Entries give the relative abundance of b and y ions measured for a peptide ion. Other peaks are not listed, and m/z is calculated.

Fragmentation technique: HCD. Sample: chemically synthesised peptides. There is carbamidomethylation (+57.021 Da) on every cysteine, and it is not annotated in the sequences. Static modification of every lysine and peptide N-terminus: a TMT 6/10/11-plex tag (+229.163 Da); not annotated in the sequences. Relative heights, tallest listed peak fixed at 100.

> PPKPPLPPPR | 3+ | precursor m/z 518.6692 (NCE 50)
[175.119, 58] "y1"
[233.642, 2] "y4^2"
[272.172, 14] "y2"
[290.184, 1] "y5^2"
[327.223, 5] "b1"
[369.224, 18] "y3"
[391.270, 100] "b3^2"
[439.797, 7] "b4^2"
[466.277, 50] "y4"
[488.323, 2] "b5^2"
[544.865, 8] "b6^2"
[579.361, 3] "y5"
[614.392, 2] "y9^2"
[676.414, 10] "y6"
[773.467, 29] "y7"
[1130.725, 2] "y8"
[1227.777, 8] "y9"

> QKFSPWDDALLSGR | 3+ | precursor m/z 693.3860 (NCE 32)
[175.119, 12] "y1"
[232.140, 3] "y2"
[319.172, 8] "y3"
[358.247, 16] "b2^2"
[431.781, 28] "b3^2"
[475.297, 100] "b4^2"
[523.824, 2] "b5^2"
[545.341, 7] "y5"
[565.285, 14] "y10^2"
[608.801, 1] "y11^2"
[616.378, 60] "y6"
[616.863, 18] "b6^2"
[674.377, 80] "b7^2"
[715.487, 2] "b2"
[731.405, 50] "y7"
[731.890, 99] "b8^2"
[767.409, 42] "b9^2"
[823.951, 42] "b10^2"
[846.432, 21] "y8"
[860.965, 16] "y13^2"
[862.555, 4] "b3"
[880.493, 15] "b11^2"
[924.009, 6] "b12^2"
[949.587, 11] "b4"
[952.520, 11] "b13^2"
[1032.511, 11] "y9"
[1129.564, 47] "y10"
[1216.596, 12] "y11"

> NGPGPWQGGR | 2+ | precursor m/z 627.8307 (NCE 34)
[175.119, 70] "y1"
[232.140, 8] "y2"
[289.162, 24] "y3"
[344.213, 100] "b1"
[401.235, 75] "b2"
[417.220, 16] "y4"
[427.717, 4] "y8^2"
[498.287, 6] "b3"
[555.309, 91] "b4"
[603.300, 4] "y5"
[652.362, 6] "b5"
[700.353, 22] "y6"
[757.374, 13] "y7"
[838.441, 57] "b6"
[854.427, 60] "y8"
[911.448, 77] "y9"
[966.500, 32] "b7"
[1023.521, 11] "b8"

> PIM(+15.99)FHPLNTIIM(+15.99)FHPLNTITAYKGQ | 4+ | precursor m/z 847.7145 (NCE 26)
[147.076, 8] "y1"
[436.239, 75] "b5^2"
[484.765, 8] "b6^2"
[541.307, 50] "b7^2"
[561.356, 25] "y3"
[598.328, 17] "b8^2"
[648.852, 8] "b9^2"
[652.014, 58] "b14^3"
[705.394, 17] "b10^2"
[717.911, 67] "y11^2"
[722.060, 50] "b16^3"
[724.419, 42] "y4"
[734.411, 17] "b4"
[760.074, 33] "b17^3"
[761.936, 17] "b11^2"
[786.441, 8] "y12^2"
[793.757, 42] "b18^3"
[795.456, 58] "y5"
[831.451, 75] "b19^3"
[835.454, 33] "b12^2"
[839.796, 67] "y20^3"
[865.134, 25] "b20^3"
[871.470, 75] "b5"
[888.813, 17] "b21^3"
[896.504, 100] "y6"
[908.988, 17] "b13^2"
[977.518, 42] "b14^2"
[990.035, 25] "y15^2"
[1009.588, 17] "y7"
[1046.577, 17] "y16^2"
[1097.101, 8] "y17^2"
[1110.636, 17] "y8"
[1154.122, 42] "y18^2"
[1210.664, 8] "y19^2"
[1224.679, 17] "y9"
[1259.190, 42] "y20^2"
[1434.815, 33] "y11"

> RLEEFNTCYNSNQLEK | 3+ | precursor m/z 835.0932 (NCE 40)
[314.703, 7] "b3^2"
[376.276, 100] "y1"
[379.224, 13] "b4^2"
[386.271, 8] "b1"
[452.758, 6] "b5^2"
[499.355, 4] "b2"
[505.318, 69] "y2"
[509.780, 27] "b6^2"
[560.303, 21] "b7^2"
[618.402, 44] "y3"
[628.398, 18] "b3"
[640.319, 20] "b8^2"
[746.461, 15] "y4"
[757.441, 21] "b4"
[778.872, 16] "b10^2"
[860.504, 12] "y5"
[904.509, 7] "b5"
[947.536, 11] "y6"
[1018.552, 23] "b6"
[1061.579, 11] "y7"
[1119.600, 10] "b7"

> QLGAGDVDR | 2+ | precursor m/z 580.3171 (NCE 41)
[175.119, 100] "y1"
[290.146, 6] "y2"
[358.229, 52] "b1"
[389.214, 62] "y3"
[471.313, 16] "b2"
[504.241, 2] "y4"
[528.334, 22] "b3"
[561.263, 4] "y5"
[599.371, 12] "b4"
[632.300, 4] "y6"
[656.393, 8] "b5"
[689.321, 16] "y7"
[771.420, 59] "b6"
[802.405, 20] "y8"
[870.488, 3] "b7"
[985.515, 13] "b8"

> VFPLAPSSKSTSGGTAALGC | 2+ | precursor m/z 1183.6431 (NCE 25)
[329.239, 40] "b1"
[476.307, 69] "b2"
[686.444, 33] "b4"
[736.948, 4] "b10^2"
[757.481, 77] "b5"
[787.471, 6] "b11^2"
[805.406, 5] "y15^2"
[830.987, 7] "b12^2"
[859.498, 8] "b13^2"
[888.009, 5] "b14^2"
[894.399, 5] "y10"
[938.533, 12] "b15^2"
[945.993, 25] "y18^2"
[974.051, 20] "b16^2"
[981.431, 6] "y11"
[1009.570, 50] "b17^2"
[1019.527, 30] "y19^2"
[1066.112, 100] "b18^2"
[1094.623, 37] "b19^2"
[1609.805, 12] "y15"

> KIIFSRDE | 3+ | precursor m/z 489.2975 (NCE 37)
[148.060, 31] "y1"
[263.087, 15] "y2"
[294.218, 80] "b1^2"
[350.760, 82] "b2^2"
[407.302, 100] "b3^2"
[480.836, 58] "b4^2"
[506.221, 23] "y4"
[524.352, 54] "b5^2"
[587.428, 12] "b1"
[653.289, 43] "y5"
[766.373, 34] "y6"
[879.457, 39] "y7"

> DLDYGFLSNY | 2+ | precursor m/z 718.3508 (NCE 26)
[182.081, 3] "y1"
[296.124, 11] "y2"
[383.156, 8] "y3"
[458.281, 1] "b2"
[496.240, 2] "y4"
[573.308, 9] "b3"
[736.371, 9] "b4"
[793.393, 45] "b5"
[940.461, 100] "b6"
[1053.545, 45] "b7"
[1140.578, 22] "b8"
[1254.620, 4] "b9"